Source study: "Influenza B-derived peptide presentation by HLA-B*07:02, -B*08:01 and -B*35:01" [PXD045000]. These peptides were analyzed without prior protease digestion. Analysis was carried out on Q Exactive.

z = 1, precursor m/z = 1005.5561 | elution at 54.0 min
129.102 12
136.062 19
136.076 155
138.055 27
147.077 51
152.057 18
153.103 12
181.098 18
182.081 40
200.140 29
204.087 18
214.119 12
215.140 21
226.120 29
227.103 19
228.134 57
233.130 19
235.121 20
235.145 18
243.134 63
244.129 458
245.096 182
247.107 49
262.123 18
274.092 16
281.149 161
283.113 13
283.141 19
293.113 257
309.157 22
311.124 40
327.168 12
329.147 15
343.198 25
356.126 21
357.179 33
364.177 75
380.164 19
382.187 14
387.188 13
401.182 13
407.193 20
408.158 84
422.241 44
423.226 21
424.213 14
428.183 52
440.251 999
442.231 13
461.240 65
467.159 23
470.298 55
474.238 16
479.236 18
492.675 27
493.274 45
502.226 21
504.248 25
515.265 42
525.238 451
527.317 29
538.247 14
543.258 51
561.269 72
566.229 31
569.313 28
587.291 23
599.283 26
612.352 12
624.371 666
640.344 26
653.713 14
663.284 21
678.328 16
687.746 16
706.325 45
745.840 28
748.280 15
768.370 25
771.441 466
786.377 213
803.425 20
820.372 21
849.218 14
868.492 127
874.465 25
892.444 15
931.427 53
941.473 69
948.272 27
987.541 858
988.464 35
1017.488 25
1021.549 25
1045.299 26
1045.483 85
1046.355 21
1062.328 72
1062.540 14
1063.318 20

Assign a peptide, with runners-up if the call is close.
HPFPGPGLAI - firm

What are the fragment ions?
235.121 (b2); 309.157 (int. PGPG); 382.187 (b3); 422.241 (int. PGPGL); 470.298 (y5); 479.236 (b4); 493.274 (int. PGPGLA); 527.317 (y6); 624.371 (y7); 771.441 (y8); 803.425 (b8); 868.492 (y9); 874.465 (b9); 987.541 (p-H2O)

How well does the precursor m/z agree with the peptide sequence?
m/z (calc) = 1005.5516; error = +4.4 ppm.